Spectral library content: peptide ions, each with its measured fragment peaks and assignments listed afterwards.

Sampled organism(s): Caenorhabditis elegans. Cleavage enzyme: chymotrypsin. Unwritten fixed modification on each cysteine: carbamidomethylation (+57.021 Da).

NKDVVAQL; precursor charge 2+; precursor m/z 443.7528
101.071;293 <immonium Q>
110.071;39
120.081;38
129.066;59
129.103;185
132.077;31
132.102;541 <y1>
136.076;23
143.118;50
155.118;32
169.097;39
171.113;74
171.149;29
182.081;23
183.077;134
183.150;40
184.108;36
186.124;143
188.071;24
196.145;23
197.092;25
197.129;387
200.103;371
208.108;31
209.092;115
214.119;115
225.124;48
225.135;49 <b2-H2O>
225.197;40
226.119;204 <b2-NH3>
228.135;39
235.108;224
235.120;32
254.114;68
260.161;99 <y2>
268.166;25
272.124;56
280.166;37
297.145;94
314.172;361 <internal DVV>
323.136;87
325.188;79
331.198;27 <y3>
340.162;192 <b3-H2O>
342.214;138
343.162;86
353.183;107
356.230;25
358.172;517 <b3>
368.157;24
368.230;35
371.193;170
385.209;95 <internal DVVA>
394.173;25
396.225;46
411.199;64
413.251;75
422.205;34
429.210;161
429.246;116 <a4>
434.241;30
439.231;92 <b4-H2O>
452.251;151
457.241;999 <b4>
468.221;29
470.262;97
483.257;92
483.293;674
495.294;85
500.284;65
505.278;23
510.268;53
513.304;64
516.315;30
521.273;28
523.289;82
528.278;255
528.316;202 <a5>
531.291;50
538.300;45 <b5-H2O>
541.300;51
556.310;601 <b5>
557.268;23
567.289;29
582.326;57
585.299;26
599.352;58 <a6>
609.337;25 <b6-H2O>
614.327;41
625.295;64
627.347;172 <b6>
642.321;71
656.337;36
710.385;26
727.412;44 <a7>
755.406;35 <b7>
762.354;66
847.433;84
847.506;78
859.406;32
Certainty: high